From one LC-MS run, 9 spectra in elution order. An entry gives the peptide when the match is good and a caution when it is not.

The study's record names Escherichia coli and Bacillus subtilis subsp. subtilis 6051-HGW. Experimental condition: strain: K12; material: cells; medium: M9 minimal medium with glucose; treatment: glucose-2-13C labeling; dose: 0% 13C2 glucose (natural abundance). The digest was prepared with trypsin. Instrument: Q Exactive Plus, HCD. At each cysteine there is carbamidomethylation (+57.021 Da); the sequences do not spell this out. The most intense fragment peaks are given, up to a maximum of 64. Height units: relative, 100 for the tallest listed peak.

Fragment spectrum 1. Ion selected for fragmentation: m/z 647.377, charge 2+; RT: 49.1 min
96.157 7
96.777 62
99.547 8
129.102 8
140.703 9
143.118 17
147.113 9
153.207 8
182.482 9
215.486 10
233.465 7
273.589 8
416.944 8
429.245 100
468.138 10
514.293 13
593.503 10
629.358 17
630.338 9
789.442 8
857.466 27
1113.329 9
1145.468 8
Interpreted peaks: none made
Suggested sequence: no peptide assigned

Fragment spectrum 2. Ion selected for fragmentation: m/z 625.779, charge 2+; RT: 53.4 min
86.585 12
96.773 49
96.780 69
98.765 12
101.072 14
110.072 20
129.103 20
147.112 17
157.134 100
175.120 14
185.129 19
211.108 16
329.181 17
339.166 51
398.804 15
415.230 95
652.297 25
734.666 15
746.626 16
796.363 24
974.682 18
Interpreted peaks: none made
Suggested sequence: no reliable match

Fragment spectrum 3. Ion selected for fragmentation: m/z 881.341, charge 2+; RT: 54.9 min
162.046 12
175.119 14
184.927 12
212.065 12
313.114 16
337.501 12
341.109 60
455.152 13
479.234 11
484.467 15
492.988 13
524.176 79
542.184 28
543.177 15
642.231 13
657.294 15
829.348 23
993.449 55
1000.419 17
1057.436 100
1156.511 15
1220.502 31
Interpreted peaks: none made
Suggested sequence: none found

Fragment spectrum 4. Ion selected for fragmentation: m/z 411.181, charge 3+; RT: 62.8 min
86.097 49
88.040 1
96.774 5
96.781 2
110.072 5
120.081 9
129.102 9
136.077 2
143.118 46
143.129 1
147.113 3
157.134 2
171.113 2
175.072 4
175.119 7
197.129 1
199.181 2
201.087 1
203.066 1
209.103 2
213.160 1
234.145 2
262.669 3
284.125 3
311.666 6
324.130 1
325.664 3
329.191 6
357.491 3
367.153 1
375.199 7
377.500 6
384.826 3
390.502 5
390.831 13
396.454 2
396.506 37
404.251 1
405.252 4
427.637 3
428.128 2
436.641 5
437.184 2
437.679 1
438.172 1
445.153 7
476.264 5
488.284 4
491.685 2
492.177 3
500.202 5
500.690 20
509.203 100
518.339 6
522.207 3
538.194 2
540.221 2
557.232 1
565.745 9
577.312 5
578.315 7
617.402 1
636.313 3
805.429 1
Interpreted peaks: none made
Suggested sequence: no reliable match
Several fragments fit a peptide of similar m/z: HADNTLTFGPR/3 at m/z 410.21, with y1 175.119, b2 209.103, b3 324.130, y3 329.191, b4 438.172, y4 476.264, y5 577.312

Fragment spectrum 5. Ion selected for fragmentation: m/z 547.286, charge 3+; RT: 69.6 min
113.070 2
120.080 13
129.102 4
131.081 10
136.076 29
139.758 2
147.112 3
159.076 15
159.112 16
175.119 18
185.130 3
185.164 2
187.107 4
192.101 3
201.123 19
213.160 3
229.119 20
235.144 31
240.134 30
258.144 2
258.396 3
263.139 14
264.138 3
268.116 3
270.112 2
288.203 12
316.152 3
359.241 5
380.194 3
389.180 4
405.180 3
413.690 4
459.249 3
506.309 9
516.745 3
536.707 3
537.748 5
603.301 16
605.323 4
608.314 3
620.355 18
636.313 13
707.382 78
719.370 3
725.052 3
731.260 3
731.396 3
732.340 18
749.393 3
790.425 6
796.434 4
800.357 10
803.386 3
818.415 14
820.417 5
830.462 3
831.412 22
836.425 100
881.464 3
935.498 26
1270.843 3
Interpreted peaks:
  175.119 y1 +R
  605.323 y5
  719.370 y6 +N
  636.313 b6
  749.393 b7 +I
  820.417 b8 +A
  803.386 y7-NH3
  731.396 b7-H2O
  608.314 a6
Suggested sequence: HNIDGVIATNTTLDR
Conf.: 75%

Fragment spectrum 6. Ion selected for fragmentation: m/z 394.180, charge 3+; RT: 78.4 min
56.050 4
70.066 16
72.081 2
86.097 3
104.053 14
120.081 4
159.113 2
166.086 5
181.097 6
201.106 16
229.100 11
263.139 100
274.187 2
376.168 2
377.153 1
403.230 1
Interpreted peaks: none made
Suggested sequence: not identified

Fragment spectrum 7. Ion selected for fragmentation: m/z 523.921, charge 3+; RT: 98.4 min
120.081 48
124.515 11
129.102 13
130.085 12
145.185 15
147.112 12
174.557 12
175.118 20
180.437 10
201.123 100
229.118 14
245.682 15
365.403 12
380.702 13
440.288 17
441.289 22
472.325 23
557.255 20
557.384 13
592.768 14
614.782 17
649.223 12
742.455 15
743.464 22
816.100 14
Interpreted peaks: none made
Suggested sequence: not identified

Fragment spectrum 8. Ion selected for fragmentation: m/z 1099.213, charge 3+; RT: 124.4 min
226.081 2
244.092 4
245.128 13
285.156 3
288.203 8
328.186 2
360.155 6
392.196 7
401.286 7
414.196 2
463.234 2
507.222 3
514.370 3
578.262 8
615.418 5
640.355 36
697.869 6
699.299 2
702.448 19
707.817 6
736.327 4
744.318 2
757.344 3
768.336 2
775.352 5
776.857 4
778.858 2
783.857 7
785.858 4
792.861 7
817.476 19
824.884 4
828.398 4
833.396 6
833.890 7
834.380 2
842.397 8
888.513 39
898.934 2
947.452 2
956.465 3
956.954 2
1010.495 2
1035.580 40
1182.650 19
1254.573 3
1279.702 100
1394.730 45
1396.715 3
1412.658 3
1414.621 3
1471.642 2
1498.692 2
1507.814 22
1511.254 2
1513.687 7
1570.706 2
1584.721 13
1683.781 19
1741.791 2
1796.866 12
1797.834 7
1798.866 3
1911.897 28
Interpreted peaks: none made
Suggested sequence: no confident match

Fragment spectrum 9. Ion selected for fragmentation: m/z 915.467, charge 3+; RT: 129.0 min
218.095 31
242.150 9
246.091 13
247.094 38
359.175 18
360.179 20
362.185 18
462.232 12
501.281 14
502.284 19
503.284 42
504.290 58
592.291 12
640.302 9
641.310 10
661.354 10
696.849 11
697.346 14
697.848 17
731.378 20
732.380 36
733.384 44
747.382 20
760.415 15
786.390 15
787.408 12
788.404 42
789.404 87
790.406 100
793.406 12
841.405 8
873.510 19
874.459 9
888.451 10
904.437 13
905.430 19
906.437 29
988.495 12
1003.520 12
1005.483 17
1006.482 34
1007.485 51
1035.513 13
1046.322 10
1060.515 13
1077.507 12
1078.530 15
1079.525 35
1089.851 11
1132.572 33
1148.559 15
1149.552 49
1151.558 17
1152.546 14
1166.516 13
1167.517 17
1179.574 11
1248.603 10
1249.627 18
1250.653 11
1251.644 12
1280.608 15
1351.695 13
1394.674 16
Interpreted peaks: none made
Suggested sequence: not identified